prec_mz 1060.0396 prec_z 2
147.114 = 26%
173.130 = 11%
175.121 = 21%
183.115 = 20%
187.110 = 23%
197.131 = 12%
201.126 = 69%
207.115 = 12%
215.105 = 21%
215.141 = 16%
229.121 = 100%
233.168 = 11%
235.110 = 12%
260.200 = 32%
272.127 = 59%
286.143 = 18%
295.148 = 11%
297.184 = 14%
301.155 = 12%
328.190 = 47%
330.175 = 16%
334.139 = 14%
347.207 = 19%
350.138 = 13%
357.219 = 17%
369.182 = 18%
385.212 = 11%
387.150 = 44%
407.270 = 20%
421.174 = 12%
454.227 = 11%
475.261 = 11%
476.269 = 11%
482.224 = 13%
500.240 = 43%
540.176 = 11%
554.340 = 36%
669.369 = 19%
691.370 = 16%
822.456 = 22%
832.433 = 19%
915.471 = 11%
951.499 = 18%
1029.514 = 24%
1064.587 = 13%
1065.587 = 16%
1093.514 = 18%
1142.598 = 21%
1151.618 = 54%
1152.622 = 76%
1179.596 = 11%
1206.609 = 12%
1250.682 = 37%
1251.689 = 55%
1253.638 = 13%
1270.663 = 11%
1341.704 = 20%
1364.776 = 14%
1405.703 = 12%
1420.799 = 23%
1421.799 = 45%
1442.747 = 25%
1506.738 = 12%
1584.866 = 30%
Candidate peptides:
1. IDVGDITAQINM(ox)YDFFIK | very high
Explained intensity: 51%
Neutral mass: 2118.065 Da
Stretches of unproven order: I1-D2, A8-Q9, N11-M12
Fragment ions:
ion	m/z
y1	147.114
y2	260.200
y3	407.270
y4	554.340
y5	669.369
y6	832.433
y8	1093.514
y9	1206.609
y11	1405.703
y12	1506.738
b2	229.121
b3	328.190
b4	385.212
b5	500.240
y7-CH4SO	915.471
y8-CH4SO	1029.514
y9-CH4SO	1142.598
y10-CH4SO	1270.663
y11-CH4SO	1341.704
y12-CH4SO	1442.747
a2	201.126
a4	357.219
internal-DVG	272.127
internal-GDI	286.143
internal-TAQ	301.155
internal-DIT	330.175
internal-DVGD	387.150
internal-NM(ox)YD	540.176

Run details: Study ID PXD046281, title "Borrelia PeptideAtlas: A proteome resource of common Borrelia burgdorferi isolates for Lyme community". Taxon: Borreliella burgdorferi. The sample: strain: B31; time: stationary phase; method: Q Exactive.